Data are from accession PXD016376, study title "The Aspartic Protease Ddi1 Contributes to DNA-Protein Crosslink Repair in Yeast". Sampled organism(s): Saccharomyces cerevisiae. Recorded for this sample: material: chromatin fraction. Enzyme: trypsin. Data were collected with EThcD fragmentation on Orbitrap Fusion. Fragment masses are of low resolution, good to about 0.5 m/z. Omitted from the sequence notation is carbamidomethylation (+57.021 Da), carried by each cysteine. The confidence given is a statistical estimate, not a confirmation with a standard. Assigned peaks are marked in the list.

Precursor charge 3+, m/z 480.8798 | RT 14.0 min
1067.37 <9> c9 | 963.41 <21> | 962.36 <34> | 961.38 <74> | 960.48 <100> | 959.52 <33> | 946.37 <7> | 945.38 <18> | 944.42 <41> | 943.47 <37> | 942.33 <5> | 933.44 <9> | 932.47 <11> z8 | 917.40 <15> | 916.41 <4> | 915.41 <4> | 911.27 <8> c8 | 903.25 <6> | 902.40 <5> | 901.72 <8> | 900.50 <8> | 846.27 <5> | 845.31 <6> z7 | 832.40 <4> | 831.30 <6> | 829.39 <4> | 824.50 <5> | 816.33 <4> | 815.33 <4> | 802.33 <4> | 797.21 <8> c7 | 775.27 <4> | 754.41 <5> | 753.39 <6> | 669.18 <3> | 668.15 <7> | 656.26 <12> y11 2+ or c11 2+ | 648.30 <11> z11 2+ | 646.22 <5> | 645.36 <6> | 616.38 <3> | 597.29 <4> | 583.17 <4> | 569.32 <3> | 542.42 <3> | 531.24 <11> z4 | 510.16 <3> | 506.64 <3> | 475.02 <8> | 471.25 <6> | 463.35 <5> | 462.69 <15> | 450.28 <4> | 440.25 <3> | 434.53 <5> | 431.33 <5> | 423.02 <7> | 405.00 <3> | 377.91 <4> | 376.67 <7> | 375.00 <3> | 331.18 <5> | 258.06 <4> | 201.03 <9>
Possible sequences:
1. EEFSSAENRDEK	high, 90%
PTMs: none
Formula: C58H89N17O26
Error: +0.8 ppm
Intensity explained: 11%
Bond coverage: 6 of 11
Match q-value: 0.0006
Protein match: Mediator of RNA polymerase II transcription subunit 9 (CSE2, P33308)
Precursor neutral mass: 1439.618 Da
Residues the ladder does not order: E2-S4, A6-E7, D10-K12